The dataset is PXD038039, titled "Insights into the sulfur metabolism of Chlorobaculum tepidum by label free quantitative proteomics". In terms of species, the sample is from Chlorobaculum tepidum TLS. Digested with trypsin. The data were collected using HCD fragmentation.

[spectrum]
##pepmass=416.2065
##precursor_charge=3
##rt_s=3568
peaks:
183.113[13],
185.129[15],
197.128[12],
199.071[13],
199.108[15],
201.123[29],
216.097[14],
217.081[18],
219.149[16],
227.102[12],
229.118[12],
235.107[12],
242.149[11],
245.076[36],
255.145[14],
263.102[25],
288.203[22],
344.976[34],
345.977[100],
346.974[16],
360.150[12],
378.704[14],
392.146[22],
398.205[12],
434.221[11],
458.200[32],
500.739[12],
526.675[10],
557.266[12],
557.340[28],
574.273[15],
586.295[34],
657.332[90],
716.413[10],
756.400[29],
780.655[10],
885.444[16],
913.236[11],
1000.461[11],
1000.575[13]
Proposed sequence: VFDEVAKEN[-17.0265]GR [0.70]
Measured neutral mass: 1245.598 Da
Peak annotations:
ion	m/z
y6+	657.332
y5+	586.295
y4+	458.200
y7+	756.400
internal FDE	392.146
a2+	219.149
y8+	885.444
y10++	574.273
y7++	378.704
y9++	500.739
y8-H2O++	434.221
y9+	1000.461